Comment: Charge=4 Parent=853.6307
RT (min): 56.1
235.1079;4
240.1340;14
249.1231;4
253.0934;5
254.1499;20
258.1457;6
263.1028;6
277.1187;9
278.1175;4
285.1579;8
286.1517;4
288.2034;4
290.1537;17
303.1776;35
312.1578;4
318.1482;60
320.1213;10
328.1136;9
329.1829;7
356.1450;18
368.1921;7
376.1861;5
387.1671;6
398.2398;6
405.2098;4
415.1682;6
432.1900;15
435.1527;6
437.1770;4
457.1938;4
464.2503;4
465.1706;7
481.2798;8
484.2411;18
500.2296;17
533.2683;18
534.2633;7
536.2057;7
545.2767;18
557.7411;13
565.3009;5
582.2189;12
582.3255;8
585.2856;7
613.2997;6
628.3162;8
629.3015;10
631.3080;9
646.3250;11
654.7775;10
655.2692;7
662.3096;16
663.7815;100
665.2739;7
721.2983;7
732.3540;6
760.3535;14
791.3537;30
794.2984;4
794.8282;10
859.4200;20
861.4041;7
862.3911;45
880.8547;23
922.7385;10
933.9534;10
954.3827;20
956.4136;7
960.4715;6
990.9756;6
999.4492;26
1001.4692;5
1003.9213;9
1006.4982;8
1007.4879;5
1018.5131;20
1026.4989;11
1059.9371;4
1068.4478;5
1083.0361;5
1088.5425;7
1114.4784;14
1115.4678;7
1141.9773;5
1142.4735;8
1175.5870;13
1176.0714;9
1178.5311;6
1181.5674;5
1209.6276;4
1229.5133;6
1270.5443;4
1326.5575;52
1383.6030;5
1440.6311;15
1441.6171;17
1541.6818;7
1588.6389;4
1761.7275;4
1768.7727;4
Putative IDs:
#1 M(ox)GINLTPEEKFEVFGDFDPDDHAEETEQR - high, 99%
Chemical formula: C147H215N37O55S; Monoisotopic mass: 3410.4885 Da; Precursor error: +1.5 ppm; Stretches of unproven order: M1-I3, P7-E8, G15-D16, T26-E27, Q28-R29
Peak annotations:
- y11++, 663.78
- b3, 318.15
- y11, 1326.56
- y7, 862.39
- y2, 303.18
- y6, 791.35
- y8, 999.45
- y15++, 880.85
- y16++, 954.38
- b3-CH4SO, 254.15
- internal-PEEK, 484.24
- y4, 533.27
- internal-PEE, 356.15
- b5, 545.28
- y8++, 500.23
- a3, 290.15
- y5, 662.31
- b4, 432.19
- internal-EK-H2O, 240.13
- y9, 1114.48
- internal-PEEKFE, 760.35
- y9++, 557.74
- b6, 646.33
- b6-NH3, 629.30
- y11-H2O++, 654.78
- y13++, 794.83
- y23+++, 922.74
- internal-PEEKF, 631.31
- internal-FE, 277.12
- y17++, 1003.92
- internal-DPD, 328.11
- y19++ 13C, 1142.47
- internal-GIN, 285.16
- b5-CH4SO, 481.28
- b6-H2O, 628.32
- b6-CH4SO, 582.33
- b4-CH4SO, 368.19
- internal-NLT, 329.18
- y11-NH3++, 655.27
- y24+++, 956.41
- y12++, 721.30
- internal-PDDH, 465.17
- internal-GINL, 398.24
- y10, 1229.51
- internal-GDFD, 435.15
- b4-NH3, 415.17
- internal-DF, 263.10
- internal-EK, 258.15
- b9, 1001.47
- y19++, 1141.98
- y18++, 1068.45
- internal-DH, 253.09
- internal-FEV, 376.19
- y23++, 1383.60
- y18-NH3++, 1059.94
- y13, 1588.64
- internal-DF-CO, 235.11
- y21++, 1270.54
- y2-NH3, 286.15
- internal-FE-CO, 249.12
- internal-TPEE, 457.19

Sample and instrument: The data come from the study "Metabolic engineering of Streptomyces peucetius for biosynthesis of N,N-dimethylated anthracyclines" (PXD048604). Source organism: Streptomyces peucetius subsp. caesius. Proteolytic enzyme: trypsin. The instrument in this experiment was Q Exactive HF; ions were fragmented by HCD.